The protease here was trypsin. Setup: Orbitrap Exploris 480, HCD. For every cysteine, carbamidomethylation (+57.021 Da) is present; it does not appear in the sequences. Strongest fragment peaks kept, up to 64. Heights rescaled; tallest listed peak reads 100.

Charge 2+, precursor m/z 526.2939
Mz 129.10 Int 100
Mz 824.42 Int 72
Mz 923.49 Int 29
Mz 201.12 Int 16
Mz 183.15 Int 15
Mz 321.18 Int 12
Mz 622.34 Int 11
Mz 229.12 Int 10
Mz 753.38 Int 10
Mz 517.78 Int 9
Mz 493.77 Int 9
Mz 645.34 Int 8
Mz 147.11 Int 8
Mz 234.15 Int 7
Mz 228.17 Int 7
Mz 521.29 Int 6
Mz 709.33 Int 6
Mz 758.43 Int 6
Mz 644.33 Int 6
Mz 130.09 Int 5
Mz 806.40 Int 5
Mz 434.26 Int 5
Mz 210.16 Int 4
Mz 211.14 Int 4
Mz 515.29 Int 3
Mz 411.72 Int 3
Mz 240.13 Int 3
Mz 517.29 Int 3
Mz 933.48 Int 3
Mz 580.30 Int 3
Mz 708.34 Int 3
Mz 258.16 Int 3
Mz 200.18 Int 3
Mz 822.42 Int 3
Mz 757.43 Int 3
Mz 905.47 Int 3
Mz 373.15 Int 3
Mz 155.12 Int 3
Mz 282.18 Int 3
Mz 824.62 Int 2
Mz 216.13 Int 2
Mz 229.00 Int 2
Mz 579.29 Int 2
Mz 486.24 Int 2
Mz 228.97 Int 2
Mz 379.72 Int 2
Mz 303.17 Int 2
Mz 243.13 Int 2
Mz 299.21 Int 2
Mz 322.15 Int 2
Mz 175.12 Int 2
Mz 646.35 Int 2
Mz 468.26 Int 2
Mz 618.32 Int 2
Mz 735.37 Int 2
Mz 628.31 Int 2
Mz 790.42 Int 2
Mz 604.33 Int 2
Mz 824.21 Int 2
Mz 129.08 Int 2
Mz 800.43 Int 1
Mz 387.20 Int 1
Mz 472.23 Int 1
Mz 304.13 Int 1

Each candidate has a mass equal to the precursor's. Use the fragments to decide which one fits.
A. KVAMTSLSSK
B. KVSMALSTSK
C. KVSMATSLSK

A: KVAMTSLSSK. In terms of matched b and y ions, the counts are 13 for A, 7 for B and 9 for C.

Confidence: near certain, 99%
Annotated peaks: y1-H2O 129.10 | y8 824.42 | y9 923.49 | internal SL 201.12 | y3 321.18 | y6 622.34 | y7 753.38 | precursor-NH3++ 517.78 | y1 147.11 | y2 234.15 | b2 228.17 | y5 521.29 | y1-NH3 130.09 | y8-H2O 806.40 | y4 434.26 | b2-H2O 210.16 | b2-NH3 211.14 | precursor-H2O++ 517.29 | a2 200.18 | b9 905.47 | b3-NH3 282.18 | y2-H2O 216.13 | y3-H2O 303.17 | b3 299.21 | b6 618.32 | y7-H2O 735.37 | y6-H2O 604.33 | b8-H2O 800.43 | internal AMT 304.13